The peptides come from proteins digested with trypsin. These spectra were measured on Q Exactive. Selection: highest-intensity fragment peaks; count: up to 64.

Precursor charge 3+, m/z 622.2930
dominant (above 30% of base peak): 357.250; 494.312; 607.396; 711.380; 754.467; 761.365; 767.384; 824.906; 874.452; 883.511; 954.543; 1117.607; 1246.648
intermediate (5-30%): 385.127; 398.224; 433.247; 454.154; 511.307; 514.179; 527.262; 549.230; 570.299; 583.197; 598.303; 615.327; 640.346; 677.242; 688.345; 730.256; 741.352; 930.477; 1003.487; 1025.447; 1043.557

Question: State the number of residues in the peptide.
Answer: 16 amino acid residues.

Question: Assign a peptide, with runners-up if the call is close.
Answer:
#1 TDDGTEEYAEFLHLPK, probability 99%

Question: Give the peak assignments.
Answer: {"y3": 357.250, "y7-H2O++": 433.247, "y4": 494.312, "internal FLHL": 511.307, "internal EFLH": 527.262, "y5": 607.396, "y11++": 688.345, "b7-H2O": 730.256, "y6": 754.467, "y13++": 767.384, "y14++": 824.906, "y7": 883.511, "y8": 954.543, "y9": 1117.607, "y10": 1246.648}